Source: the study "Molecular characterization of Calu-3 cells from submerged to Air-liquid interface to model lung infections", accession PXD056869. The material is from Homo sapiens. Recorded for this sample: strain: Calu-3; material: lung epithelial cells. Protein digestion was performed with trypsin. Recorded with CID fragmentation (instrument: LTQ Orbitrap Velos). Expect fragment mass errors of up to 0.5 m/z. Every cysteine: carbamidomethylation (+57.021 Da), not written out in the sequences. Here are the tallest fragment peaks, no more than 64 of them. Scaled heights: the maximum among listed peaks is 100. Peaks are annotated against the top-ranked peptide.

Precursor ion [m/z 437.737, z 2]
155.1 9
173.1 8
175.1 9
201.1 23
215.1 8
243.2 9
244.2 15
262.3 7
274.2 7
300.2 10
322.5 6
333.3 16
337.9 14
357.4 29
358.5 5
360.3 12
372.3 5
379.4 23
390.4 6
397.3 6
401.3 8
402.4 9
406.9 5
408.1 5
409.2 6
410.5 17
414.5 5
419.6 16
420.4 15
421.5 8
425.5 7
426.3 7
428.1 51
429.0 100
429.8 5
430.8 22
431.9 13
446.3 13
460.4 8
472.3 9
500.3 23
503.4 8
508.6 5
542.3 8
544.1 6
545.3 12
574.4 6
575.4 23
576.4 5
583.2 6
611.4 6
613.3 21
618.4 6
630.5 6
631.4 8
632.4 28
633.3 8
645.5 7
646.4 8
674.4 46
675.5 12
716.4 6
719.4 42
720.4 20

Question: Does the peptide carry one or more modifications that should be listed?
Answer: No, none.

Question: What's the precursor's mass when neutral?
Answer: 873.459 Da. Working: subtract the proton mass 1.00728 from the m/z, then multiply by 2.

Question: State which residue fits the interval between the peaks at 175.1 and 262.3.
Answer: Subtraction gives 87.2, which matches the residue mass of serine (S) (87.0).

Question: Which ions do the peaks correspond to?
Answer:
* 175.1 = y1
* 262.3 = y2
* 333.3 = y3
* 446.3 = y4
* 575.4 = y5
* 674.4 = y6
* 337.9 = y6++
* 402.4 = y7++
* 201.1 = b2
* 300.2 = b3
* 542.3 = b5
* 613.3 = b6
* 244.2 = y2-H2O
* 173.1 = a2
* 429.0 = precursor-H2O++
* 576.4 = y5 iso1
* 675.5 = y6 iso1

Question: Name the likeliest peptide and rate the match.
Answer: AEVELASR
Estimated probability: 99%
Other contenders: n/a